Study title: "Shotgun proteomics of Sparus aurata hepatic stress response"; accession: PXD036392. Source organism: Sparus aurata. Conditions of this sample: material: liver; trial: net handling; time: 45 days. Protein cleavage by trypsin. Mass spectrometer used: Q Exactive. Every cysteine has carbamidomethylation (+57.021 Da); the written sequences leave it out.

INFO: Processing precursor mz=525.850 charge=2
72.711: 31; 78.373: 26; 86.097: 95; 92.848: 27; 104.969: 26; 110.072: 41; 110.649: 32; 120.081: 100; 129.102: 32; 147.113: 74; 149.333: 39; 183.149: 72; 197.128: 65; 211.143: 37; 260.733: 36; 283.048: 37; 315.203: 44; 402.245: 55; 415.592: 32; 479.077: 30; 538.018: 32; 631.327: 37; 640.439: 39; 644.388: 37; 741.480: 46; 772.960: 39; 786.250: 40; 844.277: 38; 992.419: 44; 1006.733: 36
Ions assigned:
| m/z | ion |
|---|---|
| 147.113 | y1 +K |
| 315.203 | y3 +PA |
| 640.439 | y6 +VII |
| 741.480 | y7 +T |
| 197.128 | b2 +VP |
| 129.102 | y1-H2O |
| 86.097 | Imm-L/I |
Proposed sequence: VPITVIIPAK (0.99)
Modifications: none
Molecular formula: C51H91N11O12
Theoretical neutral mass: 1049.6849 Da
Explained intensity: 30%
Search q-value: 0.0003
Protein: Tripeptidyl-peptidase 2 (TPP2, A0A671TKE1)
Location: 630-639
Species: Sparus aurata
Observed mass: 1049.685 Da
Residues whose order the peaks leave open: V1-P2, V5-I7, P8-A9